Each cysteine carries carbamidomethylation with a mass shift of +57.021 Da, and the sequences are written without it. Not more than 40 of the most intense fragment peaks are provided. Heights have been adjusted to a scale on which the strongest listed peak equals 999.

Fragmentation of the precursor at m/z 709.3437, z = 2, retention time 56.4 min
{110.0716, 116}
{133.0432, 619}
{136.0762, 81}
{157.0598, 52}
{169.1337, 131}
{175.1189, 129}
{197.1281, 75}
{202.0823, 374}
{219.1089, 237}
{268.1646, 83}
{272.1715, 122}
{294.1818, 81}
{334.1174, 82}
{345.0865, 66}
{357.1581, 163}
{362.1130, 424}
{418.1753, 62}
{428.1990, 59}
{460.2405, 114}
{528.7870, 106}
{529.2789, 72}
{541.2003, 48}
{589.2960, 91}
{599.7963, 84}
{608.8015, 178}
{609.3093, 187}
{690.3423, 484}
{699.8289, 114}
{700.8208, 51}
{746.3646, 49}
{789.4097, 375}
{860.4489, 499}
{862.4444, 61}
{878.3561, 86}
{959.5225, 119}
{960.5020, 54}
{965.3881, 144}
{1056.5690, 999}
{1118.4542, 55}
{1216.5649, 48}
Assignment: SNCPVAVTESTPR
Posterior probability: 0.99
Alternative assignments: none in contention
Modifications: only the fixed ones
Elemental formula: C57H96N18O22S
Monoisotopic mass: 1416.6667 Da
Error: +4.3 ppm
Share of listed intensity explained: 76%
Cleavages seen: 9 of 12
Protein match: Spondin-1 (SPON1, Q9HCB6)
Position in protein: 126-138
Organism: Homo sapiens
Observed mass: 1416.673 Da
Stretches of unproven order: S1-N2, E9-T11
Matched peaks:
{110.0716, 116} ?
{133.0432, 619} imm. C(cam)
{136.0762, 81} ?
{157.0598, 52} ?
{169.1337, 131} int. PV-CO
{175.1189, 129} y1
{197.1281, 75} int. PV
{202.0823, 374} b2
{219.1089, 237} ?
{268.1646, 83} int. PVA
{272.1715, 122} y2
{294.1818, 81} ?
{334.1174, 82} a3
{345.0865, 66} b3-NH3
{357.1581, 163} int. CPV
{362.1130, 424} b3
{418.1753, 62} ?
{428.1990, 59} int. CPVA
{460.2405, 114} ?
{528.7870, 106} y10 2+
{529.2789, 72} ?
{541.2003, 48} ?
{589.2960, 91} y5
{599.7963, 84} y11-H2O 2+
{608.8015, 178} y11 2+
{609.3093, 187} ?
{690.3423, 484} y6
{699.8289, 114} ?
{700.8208, 51} p-NH3 2+
{746.3646, 49} ?
{789.4097, 375} y7
{860.4489, 499} y8
{862.4444, 61} ?
{878.3561, 86} ?
{959.5225, 119} y9
{960.5020, 54} ?
{965.3881, 144} ?
{1056.5690, 999} y10
{1118.4542, 55} ?
{1216.5649, 48} ?

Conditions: Material from Homo sapiens was analysed. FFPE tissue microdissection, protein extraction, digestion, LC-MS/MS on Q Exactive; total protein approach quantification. The sample: material: colorectal tissue, microdissected cells (FFPE); clinical group: normal mucosa. Fragmentation technique: HCD.